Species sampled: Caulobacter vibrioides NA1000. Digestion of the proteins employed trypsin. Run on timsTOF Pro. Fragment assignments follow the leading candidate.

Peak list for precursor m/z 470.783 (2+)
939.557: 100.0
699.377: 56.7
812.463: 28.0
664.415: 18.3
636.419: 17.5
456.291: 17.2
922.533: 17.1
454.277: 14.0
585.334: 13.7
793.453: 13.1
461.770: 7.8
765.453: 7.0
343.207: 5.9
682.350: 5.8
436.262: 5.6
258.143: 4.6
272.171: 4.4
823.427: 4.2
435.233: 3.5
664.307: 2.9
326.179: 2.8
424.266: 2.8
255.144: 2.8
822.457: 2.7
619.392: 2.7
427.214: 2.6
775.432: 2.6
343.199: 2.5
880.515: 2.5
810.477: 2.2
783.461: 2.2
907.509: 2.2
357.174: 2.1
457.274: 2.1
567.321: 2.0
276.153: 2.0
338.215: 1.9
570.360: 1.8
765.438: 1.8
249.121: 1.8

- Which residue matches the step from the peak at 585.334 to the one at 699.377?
  The step is 114.043; asparagine (N) has residue mass 114.043 and matches it.

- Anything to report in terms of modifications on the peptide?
  The answer is no.

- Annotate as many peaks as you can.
  255.14 y2-NH3 | 272.17 y2 | 326.18 y3-NH3 | 338.22 b3-H2O | 343.21 y3 | 357.17 int LNE | 456.29 y4 | 567.32 y5-H2O | 585.33 y5 | 682.35 y6-NH3 | 699.38 y6 | 812.46 y7

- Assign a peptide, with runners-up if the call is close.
  KLNELAPR 99%

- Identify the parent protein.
  Large ribosomal subunit protein uL15 (rplO, B8H4F3), residues 3 to 10.

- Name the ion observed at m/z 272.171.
  The signal at m/z 272.171 is annotated y2: the last 2 residues (PR), charge 1+.

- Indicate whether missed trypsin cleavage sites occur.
  1, namely after K1.

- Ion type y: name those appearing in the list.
  y2, y3, y4, y5, y6 and y7.